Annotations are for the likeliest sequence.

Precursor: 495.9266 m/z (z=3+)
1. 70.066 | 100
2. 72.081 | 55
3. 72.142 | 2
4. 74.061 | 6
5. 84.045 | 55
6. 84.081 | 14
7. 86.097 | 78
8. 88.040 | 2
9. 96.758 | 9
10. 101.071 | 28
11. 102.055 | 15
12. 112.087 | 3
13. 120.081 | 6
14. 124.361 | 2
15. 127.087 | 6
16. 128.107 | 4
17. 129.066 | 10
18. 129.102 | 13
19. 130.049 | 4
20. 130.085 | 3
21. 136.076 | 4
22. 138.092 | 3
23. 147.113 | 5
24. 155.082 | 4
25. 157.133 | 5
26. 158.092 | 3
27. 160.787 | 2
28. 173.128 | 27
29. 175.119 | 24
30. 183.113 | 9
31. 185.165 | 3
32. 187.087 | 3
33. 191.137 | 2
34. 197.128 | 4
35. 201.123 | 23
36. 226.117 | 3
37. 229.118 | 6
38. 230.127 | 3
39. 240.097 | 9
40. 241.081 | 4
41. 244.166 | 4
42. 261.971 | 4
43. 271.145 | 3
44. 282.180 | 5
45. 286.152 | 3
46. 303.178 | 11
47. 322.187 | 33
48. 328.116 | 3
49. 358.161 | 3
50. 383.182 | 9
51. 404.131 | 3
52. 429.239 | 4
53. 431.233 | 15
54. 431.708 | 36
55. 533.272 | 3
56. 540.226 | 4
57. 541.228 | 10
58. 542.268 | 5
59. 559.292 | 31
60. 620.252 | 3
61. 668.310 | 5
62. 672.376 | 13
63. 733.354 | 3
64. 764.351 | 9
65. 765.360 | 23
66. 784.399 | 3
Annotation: 72.08: Imm-V, 74.06: Imm-T, 84.05: Imm-E-18, 86.10: Imm-L/I, 101.07: Imm-Q, 102.06: Imm-E, 112.09: Imm-R-17, 158.09: y1-17, 173.13: a2, 175.12: y1, 183.11: b2-18, 201.12: b2, 282.18: b3-18, 286.15: y2-17, 303.18: y2, 358.16: int. VEE, 429.24: b4, 431.23: y3, 542.27: y4-17, 559.29: y4, 672.38: y5
Candidate sequences: {"VTVEEQQLQQQR": "confident"}
Modified residues: none
Theoretical neutral mass: 1484.7583 Da
Precursor error: -0.2 ppm
Bonds covered: 7 of 11
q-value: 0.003
Source protein: Mitochondrial import receptor subunit TOM22 homolog (TRIADDRAFT_53049, B3RN60)
Position in protein: 91-102
Measured neutral mass: 1484.758 Da
Residues whose order the peaks leave open: V1-T2, V3-E4, E5-Q7

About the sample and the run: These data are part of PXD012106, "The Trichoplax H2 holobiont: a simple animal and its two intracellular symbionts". The sample was prepared from Trichoplax sp. H2. Proteins were subjected to digestion with trypsin. Run on Q Exactive, fragmented with HCD.